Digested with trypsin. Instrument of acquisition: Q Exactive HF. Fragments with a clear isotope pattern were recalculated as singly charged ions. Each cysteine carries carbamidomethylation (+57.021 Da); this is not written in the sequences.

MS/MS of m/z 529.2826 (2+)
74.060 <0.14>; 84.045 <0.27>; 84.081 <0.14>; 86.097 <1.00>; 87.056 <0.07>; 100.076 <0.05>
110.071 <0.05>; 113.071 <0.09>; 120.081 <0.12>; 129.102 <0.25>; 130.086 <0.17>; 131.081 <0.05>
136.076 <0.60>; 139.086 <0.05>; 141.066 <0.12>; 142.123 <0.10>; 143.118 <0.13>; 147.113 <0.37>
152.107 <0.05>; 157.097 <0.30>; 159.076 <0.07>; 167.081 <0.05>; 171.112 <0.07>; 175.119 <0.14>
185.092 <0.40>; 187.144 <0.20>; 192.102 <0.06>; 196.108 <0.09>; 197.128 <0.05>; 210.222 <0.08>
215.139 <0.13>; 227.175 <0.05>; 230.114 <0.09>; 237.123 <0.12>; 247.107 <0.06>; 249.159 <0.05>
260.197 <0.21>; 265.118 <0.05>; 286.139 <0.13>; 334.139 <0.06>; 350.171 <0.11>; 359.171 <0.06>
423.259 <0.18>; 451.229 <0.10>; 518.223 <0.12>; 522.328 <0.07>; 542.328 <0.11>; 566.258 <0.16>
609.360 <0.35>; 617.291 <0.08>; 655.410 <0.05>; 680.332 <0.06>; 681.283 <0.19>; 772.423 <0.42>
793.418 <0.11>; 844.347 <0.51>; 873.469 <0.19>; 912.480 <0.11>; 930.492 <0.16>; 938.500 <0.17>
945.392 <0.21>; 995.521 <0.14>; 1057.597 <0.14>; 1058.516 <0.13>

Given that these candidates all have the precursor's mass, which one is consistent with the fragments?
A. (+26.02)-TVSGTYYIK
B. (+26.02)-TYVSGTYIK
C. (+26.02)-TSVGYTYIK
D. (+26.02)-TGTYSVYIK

Option: D; peptide: (+26.02)-TGTYSVYIK. Matched fragment ions of the b and y series: 4 for A, 4 for B, 4 for C and 10 for D.

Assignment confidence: very likely, 85%
Assignments:
m/z 147.11: y1
m/z 260.20: y2
m/z 423.26: y3
m/z 522.33: y4
m/z 609.36: y5
m/z 772.42: y6
m/z 873.47: y7
m/z 930.49: y8
m/z 185.09: b2
m/z 286.14: b3
m/z 129.10: y1-H2O
m/z 130.09: y1-NH3
m/z 912.48: y8-H2O
m/z 167.08: b2-H2O
m/z 518.22: b5-H2O
m/z 617.29: b6-H2O
m/z 100.08: a1
m/z 157.10: a2
m/z 131.08: int GT-CO
m/z 141.07: int GT-H2O
m/z 159.08: int GT
m/z 237.12: int TY-CO
m/z 247.11: int TY-H2O
m/z 265.12: int TY
m/z 350.17: int YSV
m/z 74.06: immonium T
m/z 84.08: immonium K-NH3
m/z 86.10: immonium L/I
m/z 136.08: immonium Y